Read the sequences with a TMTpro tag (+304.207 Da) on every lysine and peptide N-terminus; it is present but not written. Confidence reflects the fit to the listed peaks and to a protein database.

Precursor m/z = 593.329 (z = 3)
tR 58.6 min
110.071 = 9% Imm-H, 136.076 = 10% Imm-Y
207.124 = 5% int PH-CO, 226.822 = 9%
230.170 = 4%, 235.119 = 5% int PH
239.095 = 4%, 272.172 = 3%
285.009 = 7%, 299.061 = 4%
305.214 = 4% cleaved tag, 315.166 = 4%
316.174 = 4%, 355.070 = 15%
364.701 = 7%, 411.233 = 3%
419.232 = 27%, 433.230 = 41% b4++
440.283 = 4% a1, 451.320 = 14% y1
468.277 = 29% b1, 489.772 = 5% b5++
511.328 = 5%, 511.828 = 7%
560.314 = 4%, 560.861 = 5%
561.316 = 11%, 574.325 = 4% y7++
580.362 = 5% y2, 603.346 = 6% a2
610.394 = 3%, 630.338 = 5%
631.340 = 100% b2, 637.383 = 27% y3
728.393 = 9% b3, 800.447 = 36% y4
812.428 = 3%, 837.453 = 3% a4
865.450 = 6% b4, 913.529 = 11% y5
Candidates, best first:
* YYPHLYGEK, probability 99%
Backbone bonds with an ion: 8 of 8; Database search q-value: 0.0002; Order not fixed by the main ion series: none

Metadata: Proteins were proteolysed with trypsin. Instrument used: Orbitrap Fusion Lumos.